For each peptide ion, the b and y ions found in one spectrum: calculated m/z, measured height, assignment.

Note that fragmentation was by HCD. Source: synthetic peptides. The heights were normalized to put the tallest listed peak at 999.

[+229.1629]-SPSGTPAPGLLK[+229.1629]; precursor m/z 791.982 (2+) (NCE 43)
mz[317.202] = 849 = b1,
mz[376.276] = 749 = y1,
mz[489.360] = 380 = y2,
mz[501.287] = 130 = b3,
mz[558.308] = 260 = b4,
mz[602.444] = 100 = y3,
mz[659.356] = 330 = b5,
mz[659.465] = 120 = y4,
mz[756.518] = 999 = y5,
mz[827.446] = 120 = b7,
mz[924.608] = 300 = y7,
mz[981.520] = 50 = b9,
mz[1082.677] = 20 = y9,
mz[1094.604] = 40 = b10,
mz[1266.762] = 50 = y11

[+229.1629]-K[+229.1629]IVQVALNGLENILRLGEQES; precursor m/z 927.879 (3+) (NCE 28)
mz[363.151] = 174 = y3,
mz[400.294] = 95 = b3(2+),
mz[464.323] = 206 = b4(2+),
mz[513.857] = 460 = b5(2+),
mz[549.215] = 143 = y5,
mz[549.376] = 999 = b6(2+),
mz[605.918] = 872 = b7(2+),
mz[662.299] = 333 = y6,
mz[662.939] = 808 = b8(2+),
mz[691.450] = 666 = b9(2+),
mz[747.992] = 571 = b10(2+),
mz[799.581] = 95 = b3,
mz[812.514] = 555 = b11(2+),
mz[818.400] = 444 = y7,
mz[869.535] = 397 = b12(2+),
mz[926.077] = 524 = b13(2+),
mz[931.484] = 428 = y8,
mz[982.619] = 412 = b14(2+),
mz[1026.708] = 111 = b5,
mz[1044.568] = 111 = y9,
mz[1060.670] = 571 = b15(2+),
mz[1117.212] = 365 = b16(2+),
mz[1145.722] = 254 = b17(2+),
mz[1158.611] = 206 = y10,
mz[1210.244] = 222 = b18(2+),
mz[1274.273] = 206 = b19(2+),
mz[1287.654] = 460 = y11,
mz[1457.759] = 95 = y13,
mz[1571.802] = 111 = y14

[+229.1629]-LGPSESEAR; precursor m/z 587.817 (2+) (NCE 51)
mz[175.119] = 999 = y1,
mz[246.156] = 949 = y2,
mz[343.254] = 410 = b1,
mz[375.199] = 50 = y3,
mz[388.183] = 10 = y7(2+),
mz[400.276] = 559 = b2,
mz[462.231] = 220 = y4,
mz[497.328] = 20 = b3,
mz[584.361] = 220 = b4,
mz[591.273] = 30 = y5,
mz[678.305] = 40 = y6,
mz[713.403] = 220 = b5,
mz[775.358] = 50 = y7,
mz[800.435] = 70 = b6,
mz[832.380] = 110 = y8,
mz[929.478] = 10 = b7

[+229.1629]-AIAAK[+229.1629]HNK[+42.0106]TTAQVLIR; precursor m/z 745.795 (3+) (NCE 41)
mz[175.119] = 999 = y1,
mz[288.203] = 130 = y2,
mz[301.207] = 779 = b1,
mz[401.287] = 150 = y3,
mz[414.291] = 500 = b2,
mz[457.315] = 210 = b5(2+),
mz[485.328] = 490 = b3,
mz[500.355] = 130 = y4,
mz[525.845] = 220 = b6(2+),
mz[556.366] = 350 = b4,
mz[582.866] = 170 = b7(2+),
mz[667.919] = 160 = b8(2+),
mz[768.967] = 160 = b10(2+),
mz[800.499] = 280 = y7,
mz[868.515] = 210 = b12(2+),
mz[901.547] = 240 = y8,
mz[911.547] = 180 = y14(2+),
mz[1071.652] = 190 = y9,
mz[1185.695] = 380 = y10,
mz[1322.754] = 250 = y11

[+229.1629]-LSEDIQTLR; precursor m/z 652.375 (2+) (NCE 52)
mz[175.119] = 749 = y1,
mz[288.203] = 120 = y2,
mz[343.254] = 300 = b1,
mz[389.251] = 60 = y3,
mz[430.286] = 180 = b2,
mz[517.309] = 30 = y4,
mz[559.329] = 200 = b3,
mz[630.393] = 150 = y5,
mz[674.356] = 999 = b4,
mz[745.420] = 20 = y6,
mz[787.440] = 30 = b5,
mz[915.498] = 10 = b6

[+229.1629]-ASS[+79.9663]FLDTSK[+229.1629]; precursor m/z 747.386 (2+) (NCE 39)
mz[301.207] = 889 = b1,
mz[376.276] = 559 = y1,
mz[388.239] = 350 = b2,
mz[463.308] = 350 = y2,
mz[564.355] = 999 = y3,
mz[679.382] = 320 = y4,
mz[792.466] = 160 = y5,
mz[930.417] = 20 = b6,
mz[939.535] = 130 = y6

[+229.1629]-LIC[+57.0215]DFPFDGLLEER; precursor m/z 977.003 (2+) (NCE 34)
mz[175.119] = 180 = y1,
mz[304.162] = 290 = y2,
mz[343.254] = 470 = b1,
mz[433.204] = 30 = y3,
mz[456.338] = 270 = b2,
mz[546.288] = 30 = y4,
mz[616.369] = 70 = b3,
mz[716.394] = 999 = y6,
mz[731.396] = 659 = b4,
mz[831.421] = 30 = y7,
mz[878.464] = 240 = b5,
mz[975.517] = 20 = b6,
mz[978.489] = 50 = y8,
mz[1075.542] = 180 = y9,
mz[1122.586] = 20 = b7,
mz[1222.610] = 310 = y10,
mz[1237.612] = 260 = b8,
mz[1294.634] = 60 = b9,
mz[1337.637] = 40 = y11,
mz[1407.718] = 50 = b10,
mz[1497.668] = 80 = y12,
mz[1610.752] = 80 = y13,
mz[1778.887] = 20 = b13

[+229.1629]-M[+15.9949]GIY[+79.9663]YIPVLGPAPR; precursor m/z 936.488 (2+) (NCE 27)
mz[175.119] = 80 = y1,
mz[272.172] = 280 = y2,
mz[377.206] = 849 = b1,
mz[434.227] = 150 = b2,
mz[440.262] = 160 = y4,
mz[497.283] = 490 = y5,
mz[547.311] = 230 = b3,
mz[610.367] = 380 = y6,
mz[806.488] = 999 = y8,
mz[919.572] = 140 = y9,
mz[953.404] = 130 = b5,
mz[1066.488] = 609 = b6,
mz[1082.636] = 130 = y10,
mz[1262.609] = 90 = b8,
mz[1325.665] = 220 = y11,
mz[1375.693] = 200 = b9,
mz[1438.749] = 80 = y12,
mz[1495.771] = 480 = y13

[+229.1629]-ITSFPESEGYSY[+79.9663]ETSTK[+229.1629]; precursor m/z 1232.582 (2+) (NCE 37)
mz[343.254] = 809 = b1,
mz[376.276] = 609 = y1,
mz[444.302] = 529 = b2,
mz[477.323] = 310 = y2,
mz[531.334] = 999 = b3,
mz[564.355] = 370 = y3,
mz[665.403] = 370 = y4,
mz[678.402] = 759 = b4,
mz[775.455] = 30 = b5,
mz[794.446] = 140 = y5,
mz[904.498] = 160 = b6,
mz[991.530] = 80 = b7,
mz[1037.475] = 50 = y6,
mz[1120.572] = 100 = b8,
mz[1124.507] = 160 = y7,
mz[1177.594] = 80 = b9,
mz[1287.571] = 50 = y8,
mz[1344.592] = 110 = y9,
mz[1560.667] = 80 = y11,
mz[1786.762] = 80 = y13